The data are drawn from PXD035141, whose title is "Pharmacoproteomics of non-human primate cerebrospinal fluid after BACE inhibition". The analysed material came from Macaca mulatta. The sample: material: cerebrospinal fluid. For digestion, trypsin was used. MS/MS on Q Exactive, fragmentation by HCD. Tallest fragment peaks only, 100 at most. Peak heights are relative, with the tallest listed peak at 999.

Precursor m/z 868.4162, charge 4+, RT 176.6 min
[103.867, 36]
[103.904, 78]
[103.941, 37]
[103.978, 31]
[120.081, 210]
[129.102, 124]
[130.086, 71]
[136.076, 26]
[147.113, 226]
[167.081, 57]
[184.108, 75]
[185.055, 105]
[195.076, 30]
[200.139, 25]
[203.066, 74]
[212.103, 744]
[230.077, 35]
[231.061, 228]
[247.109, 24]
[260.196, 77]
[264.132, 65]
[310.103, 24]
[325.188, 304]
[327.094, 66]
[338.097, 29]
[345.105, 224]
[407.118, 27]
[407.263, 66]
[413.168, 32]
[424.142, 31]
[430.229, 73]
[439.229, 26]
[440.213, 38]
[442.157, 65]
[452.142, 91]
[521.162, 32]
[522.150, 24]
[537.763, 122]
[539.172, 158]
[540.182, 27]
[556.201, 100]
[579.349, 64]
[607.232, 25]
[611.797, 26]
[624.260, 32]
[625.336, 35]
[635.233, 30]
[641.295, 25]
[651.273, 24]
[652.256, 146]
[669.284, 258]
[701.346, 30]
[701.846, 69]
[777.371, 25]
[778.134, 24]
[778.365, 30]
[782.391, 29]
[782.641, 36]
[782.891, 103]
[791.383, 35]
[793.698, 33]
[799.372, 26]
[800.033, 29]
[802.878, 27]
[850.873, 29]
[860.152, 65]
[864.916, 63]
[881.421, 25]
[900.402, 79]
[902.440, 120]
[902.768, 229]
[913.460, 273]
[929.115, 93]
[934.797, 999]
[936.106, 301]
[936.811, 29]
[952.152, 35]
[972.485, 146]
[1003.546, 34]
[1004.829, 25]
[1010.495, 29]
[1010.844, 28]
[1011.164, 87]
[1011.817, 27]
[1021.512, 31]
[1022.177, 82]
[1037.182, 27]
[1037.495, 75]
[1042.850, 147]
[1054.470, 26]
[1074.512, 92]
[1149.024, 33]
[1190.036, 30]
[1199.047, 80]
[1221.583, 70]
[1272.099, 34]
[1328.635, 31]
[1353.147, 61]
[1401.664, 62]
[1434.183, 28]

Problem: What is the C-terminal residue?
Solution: K, that is, lysine.

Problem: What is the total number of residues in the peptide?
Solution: 30 residues in total.

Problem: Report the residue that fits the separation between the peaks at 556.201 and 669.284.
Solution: The gap amounts to 113.083; the matching residue is leucine or isoleucine (L/I) at residue mass 113.084.

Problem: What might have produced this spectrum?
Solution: DDNPNLPPLVRPEVDVM(+15.99)C(+57.02)TAFHDNEATFLK
Confidence: 99%
Also possible: none close

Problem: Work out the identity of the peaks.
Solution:
- F immonium, 120.08
- y1-H2O, 129.10
- y1-NH3, 130.09
- y1, 147.11
- NP-CO internal, 184.11
- a2, 203.07
- NP internal, 212.10
- DN internal, 230.08
- b2, 231.06
- VM(+15.99) internal, 247.11
- y2, 260.20
- PNL internal, 325.19
- b3-H2O, 327.09
- b3, 345.11
- y3, 407.26
- b4-H2O, 424.14
- NPNL internal, 439.23
- b4, 442.16
- y9^2+, 537.76
- b5-NH3, 539.17
- b5, 556.20
- y5, 579.35
- b6-H2O, 651.27
- b6-NH3, 652.26
- b6, 669.28
- y27^4+, 782.39
- y27^4+ M+1, 782.64
- y27^4+ M+2, 782.89
- y20^3+, 799.37
- y14^2+, 850.87
- y15^2+, 900.40
- y23^3+, 902.44
- y23^3+ M+1, 902.77
- y24^3+, 934.80
- y25^3+, 972.49
- y26^3+, 1010.50
- y27^3+, 1042.85
- y9, 1074.51
- b21^2+, 1199.05
- y10, 1221.58
- y23^2+, 1353.15
- y24^2+, 1401.66